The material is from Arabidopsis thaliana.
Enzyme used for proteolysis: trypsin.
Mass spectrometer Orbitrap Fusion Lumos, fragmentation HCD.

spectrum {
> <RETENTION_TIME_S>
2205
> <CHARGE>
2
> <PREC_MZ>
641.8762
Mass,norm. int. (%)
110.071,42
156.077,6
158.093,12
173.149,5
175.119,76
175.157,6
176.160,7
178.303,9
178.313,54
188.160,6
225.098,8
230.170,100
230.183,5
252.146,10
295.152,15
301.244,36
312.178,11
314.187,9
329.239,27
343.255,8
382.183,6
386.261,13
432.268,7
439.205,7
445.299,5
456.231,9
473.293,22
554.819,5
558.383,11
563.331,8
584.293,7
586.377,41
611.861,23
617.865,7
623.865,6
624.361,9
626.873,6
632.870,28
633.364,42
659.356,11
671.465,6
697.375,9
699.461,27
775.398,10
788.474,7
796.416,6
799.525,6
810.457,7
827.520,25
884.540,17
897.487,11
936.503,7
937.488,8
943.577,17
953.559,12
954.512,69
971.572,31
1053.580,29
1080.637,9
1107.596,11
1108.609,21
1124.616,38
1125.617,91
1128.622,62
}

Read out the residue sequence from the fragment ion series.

The neutral mass of the precursor (m/z 641.8762, 2+) is 1281.738 Da.

In the y series, reading runs from the C-terminus and begins at water plus a proton (19.018):
y1 175.119: +156.101 = R
y2 312.178: +137.059 = H
y4 456.231: +144.053 = a gap consistent with G + S
y5 584.293: +128.062 = Q
y6 697.375: +113.082 = L/I
y7 810.457: +113.082 = L/I
y8 897.487: +87.030 = S
y9 954.512: +57.025 = G
From the last y ion up to MH+: 328.23 = V with the terminal +229.16

b ions read from the N-terminal end; the starting point is a proton (1.007):
b1 329.239: +328.232 = V with the terminal +229.16
b2 386.261: +57.022 = G
b3 473.293: +87.032 = S
b4 586.377: +113.084 = L/I
b5 699.461: +113.084 = L/I
b6 827.520: +128.059 = Q
b7 884.540: +57.020 = G
b8 971.572: +87.032 = S
Last b ion to whole peptide (MH+, less water): 293.16 = a gap consistent with H + R

Peptide matched to the spectrum: [TMT6plex]-VGSLLQGSHR, computed mass 1281.736 Da. The ladders do not distinguish L from I.

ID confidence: 99%
Fragment ions:
mz,ion
175.119,y1+
312.178,y2+
456.231,y4+
584.293,y5+
697.375,y6+
810.457,y7+
897.487,y8+
954.512,y9+
329.239,b1+
386.261,b2+
473.293,b3+
586.377,b4+
699.461,b5+
827.520,b6+
884.540,b7+
971.572,b8+
554.819,b9++
158.093,y1-NH3+
295.152,y2-NH3+
382.183,y3-NH3+
439.205,y4-NH3+
936.503,y9-H2O+
937.488,y9-NH3+
953.559,b8-H2O+
301.244,a1+
445.299,a3+
558.383,a4+
671.465,a5+
799.525,a6+
943.577,a8+
632.870,prec-H2O++
633.364,prec-NH3++
225.098,int SH
110.071,imm H
230.170,tag ion